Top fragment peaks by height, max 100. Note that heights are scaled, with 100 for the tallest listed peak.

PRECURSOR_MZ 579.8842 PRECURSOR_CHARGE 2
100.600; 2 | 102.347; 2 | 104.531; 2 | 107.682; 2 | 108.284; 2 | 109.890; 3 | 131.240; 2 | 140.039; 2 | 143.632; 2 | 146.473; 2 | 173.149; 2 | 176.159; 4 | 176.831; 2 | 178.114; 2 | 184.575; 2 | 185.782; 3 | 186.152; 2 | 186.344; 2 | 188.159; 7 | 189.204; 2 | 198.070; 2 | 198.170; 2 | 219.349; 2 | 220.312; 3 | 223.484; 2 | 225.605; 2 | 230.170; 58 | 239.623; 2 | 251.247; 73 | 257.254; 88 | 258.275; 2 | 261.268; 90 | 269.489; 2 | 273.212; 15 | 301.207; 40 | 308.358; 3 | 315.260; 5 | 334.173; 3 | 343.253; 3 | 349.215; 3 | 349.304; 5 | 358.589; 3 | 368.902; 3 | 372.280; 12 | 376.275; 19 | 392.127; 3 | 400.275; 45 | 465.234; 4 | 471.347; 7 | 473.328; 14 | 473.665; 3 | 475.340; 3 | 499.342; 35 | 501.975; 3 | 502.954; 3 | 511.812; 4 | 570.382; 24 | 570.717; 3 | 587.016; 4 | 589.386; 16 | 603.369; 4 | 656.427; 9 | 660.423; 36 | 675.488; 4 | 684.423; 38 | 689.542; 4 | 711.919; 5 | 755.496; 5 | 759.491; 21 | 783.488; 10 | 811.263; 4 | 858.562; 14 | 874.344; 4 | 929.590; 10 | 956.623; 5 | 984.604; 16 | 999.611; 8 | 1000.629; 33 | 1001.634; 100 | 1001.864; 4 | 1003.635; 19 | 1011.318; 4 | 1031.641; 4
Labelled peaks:
  376.28 y1 +K(tmt)
  475.34 y2 +V
  589.39 y3 +N
  660.42 y4 +A
  759.49 y5 +V
  858.56 y6 +V
  301.21 b1 +(tmt)-A
  400.28 b2 +V
  499.34 b3 +V
  570.38 b4 +A
  684.42 b5 +N
  783.49 b6 +V
  273.21 a1
  372.28 a2
  471.35 a3
  656.43 a5
  755.50 a6
  230.17 whole tag
First choice: (tmt)-AVVANVK(tmt)
Certainty: 0.99
Modified residues: a TMT 6/10/11-plex tag on the N-terminus and a TMT 6/10/11-plex tag on K7
Formula: C47[13C]8H97N11[15N]2O13
Calculated mass: 1157.7538 Da
Precursor mass error: +0.1 ppm
Backbone bonds with an ion: 6 of 6
Taxon: Mytilus galloprovincialis
Observed mass: 1157.754 Da
Residues whose order the peaks leave open: none

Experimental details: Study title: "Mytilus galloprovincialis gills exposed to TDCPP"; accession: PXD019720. The sample was prepared from Mytilus galloprovincialis. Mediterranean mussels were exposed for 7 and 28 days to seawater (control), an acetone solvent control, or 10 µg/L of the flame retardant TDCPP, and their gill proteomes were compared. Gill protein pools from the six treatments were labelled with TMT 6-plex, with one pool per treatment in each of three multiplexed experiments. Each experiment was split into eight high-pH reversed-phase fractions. Conditions of this sample: run type: fraction series; material: gills; mixed conditions: control, solvent control (acetone) and TDCPP 10 µg/L at 7 and 28 days; extract: high pH reversed-phase peptide fraction; fraction: fraction 7. The protease used was trypsin. Acquired on LTQ Orbitrap Elite.